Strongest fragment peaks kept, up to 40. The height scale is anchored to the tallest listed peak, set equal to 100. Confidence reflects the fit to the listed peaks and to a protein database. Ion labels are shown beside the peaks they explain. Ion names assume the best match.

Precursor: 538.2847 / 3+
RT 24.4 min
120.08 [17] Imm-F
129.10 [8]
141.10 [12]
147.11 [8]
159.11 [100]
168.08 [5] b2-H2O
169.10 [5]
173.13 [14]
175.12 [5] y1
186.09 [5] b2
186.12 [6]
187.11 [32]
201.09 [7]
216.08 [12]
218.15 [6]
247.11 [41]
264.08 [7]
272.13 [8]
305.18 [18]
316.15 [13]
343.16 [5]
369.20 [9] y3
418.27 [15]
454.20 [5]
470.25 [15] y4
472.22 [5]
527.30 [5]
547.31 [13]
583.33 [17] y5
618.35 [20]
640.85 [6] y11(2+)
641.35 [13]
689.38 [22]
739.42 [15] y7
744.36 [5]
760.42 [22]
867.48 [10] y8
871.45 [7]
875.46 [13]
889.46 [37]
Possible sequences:
#1 QGFPMK[+57.0215]QGVLTHGR	0.65
#2 QGFPM[+57.0215]KQGVLTHGR	0.05
#3 other	0.30
Localization is not certain.

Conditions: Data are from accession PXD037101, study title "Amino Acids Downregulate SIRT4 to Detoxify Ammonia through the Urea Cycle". Organism of origin: Mus musculus. The sample: material: liver; extract: carbamyl-lysine peptide immunoenrichment. For digestion, trypsin was used. The fragmentation method was HCD, and the measurements were made on Orbitrap Fusion Lumos.